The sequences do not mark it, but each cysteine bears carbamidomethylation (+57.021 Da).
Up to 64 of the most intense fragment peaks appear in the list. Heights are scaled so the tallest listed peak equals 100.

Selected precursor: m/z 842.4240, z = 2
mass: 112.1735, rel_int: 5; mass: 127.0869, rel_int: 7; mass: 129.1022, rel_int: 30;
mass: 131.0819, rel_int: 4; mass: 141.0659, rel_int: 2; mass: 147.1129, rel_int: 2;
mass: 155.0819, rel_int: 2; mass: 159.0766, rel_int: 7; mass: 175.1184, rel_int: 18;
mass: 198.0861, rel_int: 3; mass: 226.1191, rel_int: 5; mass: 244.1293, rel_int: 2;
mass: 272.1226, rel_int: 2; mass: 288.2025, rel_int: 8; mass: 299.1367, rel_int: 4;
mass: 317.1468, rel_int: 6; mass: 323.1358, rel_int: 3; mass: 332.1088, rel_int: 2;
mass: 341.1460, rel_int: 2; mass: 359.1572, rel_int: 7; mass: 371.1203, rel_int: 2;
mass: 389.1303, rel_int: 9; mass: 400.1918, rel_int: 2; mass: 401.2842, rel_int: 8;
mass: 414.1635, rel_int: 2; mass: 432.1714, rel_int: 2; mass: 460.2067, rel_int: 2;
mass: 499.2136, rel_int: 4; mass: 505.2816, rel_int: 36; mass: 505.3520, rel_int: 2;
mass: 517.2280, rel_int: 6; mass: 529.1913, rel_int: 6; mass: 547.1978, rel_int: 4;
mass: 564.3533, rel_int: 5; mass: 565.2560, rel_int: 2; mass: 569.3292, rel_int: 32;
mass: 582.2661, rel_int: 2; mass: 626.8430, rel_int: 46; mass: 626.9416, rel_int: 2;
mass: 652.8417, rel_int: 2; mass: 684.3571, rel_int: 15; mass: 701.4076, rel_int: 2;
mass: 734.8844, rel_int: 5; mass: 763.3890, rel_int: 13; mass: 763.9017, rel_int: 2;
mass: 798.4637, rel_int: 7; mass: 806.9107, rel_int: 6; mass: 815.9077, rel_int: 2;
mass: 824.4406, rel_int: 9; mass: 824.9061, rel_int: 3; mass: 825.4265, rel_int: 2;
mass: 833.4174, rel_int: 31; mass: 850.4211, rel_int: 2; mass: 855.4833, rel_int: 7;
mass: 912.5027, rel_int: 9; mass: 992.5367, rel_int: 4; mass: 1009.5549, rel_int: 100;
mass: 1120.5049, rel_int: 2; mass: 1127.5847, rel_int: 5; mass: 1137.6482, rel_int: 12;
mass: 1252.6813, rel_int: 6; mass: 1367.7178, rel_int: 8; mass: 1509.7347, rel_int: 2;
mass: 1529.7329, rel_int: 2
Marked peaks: y1 175.1184, y2 288.2025, y3 401.2842, y4 564.3533, y5 701.4076, y6 798.4637, y7 855.4833, y8 912.5027, y9 1009.5549, y9++ 505.2816, y10 1137.6482, y10++ 569.3292, y11 1252.6813, y11++ 626.8430, y12 1367.7178, y12++ 684.3571, y13++ 734.8844, y14++ 763.3890, y15++ 806.9107, b2 159.0766, b4 317.1468, b5 432.1714, b6 547.1978, b12 1120.5049, b15 1509.7347, y9-NH3 992.5367, b2-H2O 141.0659, b3-H2O 198.0861, b4-H2O 299.1367, b5-H2O 414.1635, b6-H2O 529.1913, a2 131.0819, p-H2O++ 833.4174, PG-CO internal 127.0869, PG internal 155.0819, DK internal 244.1293, TN(deam)D internal 332.1088, N(deam)DK internal 359.1572, GTN(deam)D internal 389.1303, TN(deam)DK internal 460.2067
Top candidate: ASGTN(deam)DKPGGPHYILR
Posterior probability: 99%
Elemental formula: C73H114N22O24
Calculated monoisotopic mass: 1682.8376 Da
Precursor mass error: -2.5 ppm
Intensity explained: 82%
Backbone bonds with an ion: 15 of 15
Neutral mass: 1682.833 Da
Order not shown by the fragments: none

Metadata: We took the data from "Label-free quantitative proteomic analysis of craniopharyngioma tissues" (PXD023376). The origin of the sample is Homo sapiens. The protease used was trypsin. The instrument was Q Exactive Plus, and the fragmentation method was HCD.